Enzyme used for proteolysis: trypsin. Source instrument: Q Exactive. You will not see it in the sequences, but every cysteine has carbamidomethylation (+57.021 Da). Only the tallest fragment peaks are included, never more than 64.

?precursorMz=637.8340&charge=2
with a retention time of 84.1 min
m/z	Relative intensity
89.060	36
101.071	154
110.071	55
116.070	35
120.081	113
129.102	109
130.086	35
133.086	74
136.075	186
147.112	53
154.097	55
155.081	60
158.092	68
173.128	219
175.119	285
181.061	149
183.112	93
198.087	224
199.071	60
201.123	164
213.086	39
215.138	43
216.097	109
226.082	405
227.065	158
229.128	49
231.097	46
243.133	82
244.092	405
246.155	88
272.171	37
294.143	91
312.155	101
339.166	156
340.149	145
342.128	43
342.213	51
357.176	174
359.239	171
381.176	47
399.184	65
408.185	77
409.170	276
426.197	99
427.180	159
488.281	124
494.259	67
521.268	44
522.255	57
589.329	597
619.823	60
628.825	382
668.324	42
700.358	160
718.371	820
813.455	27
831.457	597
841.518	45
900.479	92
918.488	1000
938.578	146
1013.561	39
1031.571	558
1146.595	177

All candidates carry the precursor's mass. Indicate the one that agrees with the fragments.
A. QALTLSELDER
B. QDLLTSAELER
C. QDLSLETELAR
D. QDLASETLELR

Answer: C
Matches among the b and y ions: 2 for A, 6 for B, 12 for C and 6 for D.

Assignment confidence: very high
Peak labels:
101.07	a1
158.09	y1-NH3
173.13	internal LS-CO
175.12	y1
183.11	internal LS-H2O
201.12	internal LS
213.09	internal ET-H2O
215.14	internal LE-CO
216.10	a2
226.08	b2-H2O
227.07	b2-NH3
229.13	y2-NH3
231.10	internal ET
243.13	internal LE
244.09	b2
246.16	y2
339.17	b3-H2O
340.15	b3-NH3
342.21	y3-NH3
357.18	b3
359.24	y3
426.20	b4-H2O
427.18	b4-NH3
488.28	y4
589.33	y5
628.83	p-H2O 2+
668.32	b6-H2O
700.36	y6-H2O
718.37	y6
831.46	y7
900.48	y8-H2O
918.49	y8
1013.56	y9-H2O
1031.57	y9
1146.60	y10